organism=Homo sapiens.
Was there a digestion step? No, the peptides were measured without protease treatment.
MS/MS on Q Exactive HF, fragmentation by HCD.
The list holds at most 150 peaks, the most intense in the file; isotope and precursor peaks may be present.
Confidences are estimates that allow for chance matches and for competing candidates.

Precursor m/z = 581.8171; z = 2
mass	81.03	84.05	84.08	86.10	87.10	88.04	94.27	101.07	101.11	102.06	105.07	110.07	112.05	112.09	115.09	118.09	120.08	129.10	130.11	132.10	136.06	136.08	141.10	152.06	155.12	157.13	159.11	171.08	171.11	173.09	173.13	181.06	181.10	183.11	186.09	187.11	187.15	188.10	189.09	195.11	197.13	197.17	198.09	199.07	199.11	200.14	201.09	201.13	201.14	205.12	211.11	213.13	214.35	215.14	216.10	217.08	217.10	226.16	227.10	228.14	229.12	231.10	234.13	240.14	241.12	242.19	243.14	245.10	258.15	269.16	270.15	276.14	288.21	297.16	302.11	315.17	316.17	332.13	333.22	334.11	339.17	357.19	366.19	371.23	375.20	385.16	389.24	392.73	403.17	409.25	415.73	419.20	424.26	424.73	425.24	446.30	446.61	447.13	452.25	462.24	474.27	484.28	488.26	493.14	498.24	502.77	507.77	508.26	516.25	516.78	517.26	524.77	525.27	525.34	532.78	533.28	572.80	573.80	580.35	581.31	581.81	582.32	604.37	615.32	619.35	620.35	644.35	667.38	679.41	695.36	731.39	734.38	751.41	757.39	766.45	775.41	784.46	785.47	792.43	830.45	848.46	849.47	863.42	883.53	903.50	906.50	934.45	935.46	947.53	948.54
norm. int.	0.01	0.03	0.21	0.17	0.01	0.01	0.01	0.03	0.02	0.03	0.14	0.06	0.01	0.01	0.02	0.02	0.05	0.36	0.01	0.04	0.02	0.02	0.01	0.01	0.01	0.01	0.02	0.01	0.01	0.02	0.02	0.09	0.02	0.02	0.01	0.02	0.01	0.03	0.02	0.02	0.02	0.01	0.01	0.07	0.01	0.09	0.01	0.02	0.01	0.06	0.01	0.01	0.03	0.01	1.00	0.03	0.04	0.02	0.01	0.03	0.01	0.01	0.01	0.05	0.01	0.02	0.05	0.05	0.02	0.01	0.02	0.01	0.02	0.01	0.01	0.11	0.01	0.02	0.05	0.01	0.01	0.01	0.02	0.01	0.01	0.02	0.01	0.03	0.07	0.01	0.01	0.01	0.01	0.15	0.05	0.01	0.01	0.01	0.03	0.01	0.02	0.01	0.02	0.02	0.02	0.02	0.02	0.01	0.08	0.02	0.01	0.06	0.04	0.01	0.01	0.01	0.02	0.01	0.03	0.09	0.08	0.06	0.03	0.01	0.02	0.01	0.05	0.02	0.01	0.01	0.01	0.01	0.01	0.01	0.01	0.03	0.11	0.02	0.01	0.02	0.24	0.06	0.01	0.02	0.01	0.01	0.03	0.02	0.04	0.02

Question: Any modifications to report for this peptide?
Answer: Yes - oxidation on M5.

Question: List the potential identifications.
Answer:
#1 SQVPM(ox)SALKSV (prob. 99%)

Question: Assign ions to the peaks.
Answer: 84.05 Q-17 immonium, 84.08 K-17 immonium, 86.10 L/I immonium, 87.10 L/I immonium iso1, 101.07 Q immonium, 101.11 K immonium, 118.09 y1, 187.11 y2-18, 188.10 a2, 197.13 int VP, 198.09 b2-18, 199.07 b2-17, 200.14 int QV-28, 201.14 int QV-28 iso1, 205.12 y2, 216.10 b2, 217.10 int PM(ox)-28, 228.14 int QV, 242.19 int LK, 245.10 int PM(ox), 297.16 b3-18, 315.17 b3, 316.17 b3 iso1, 332.13 int PM(ox)S, 333.22 y3, 392.73 y8-64^2+, 403.17 int PM(ox)SA, 415.73 y8-18^2+, 419.20 int M(ox)SAL, 424.73 y8^2+, 425.24 y8^2+ iso1, 446.30 y4, 474.27 y9^2+, 516.25 int PM(ox)SAL, 517.26 int PM(ox)SAL iso1, 581.81 prec^2+, 582.32 prec^2+ iso1, 604.37 y6, 644.35 int PM(ox)SALK, 734.38 y7-17, 751.41 y7, 784.46 y8-64, 785.47 y8-64 iso1, 830.45 y8-18, 848.46 y8, 849.47 y8 iso1, 883.53 y9-64, 947.53 y9, 948.54 y9 iso1

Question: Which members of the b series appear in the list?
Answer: b2 and b3.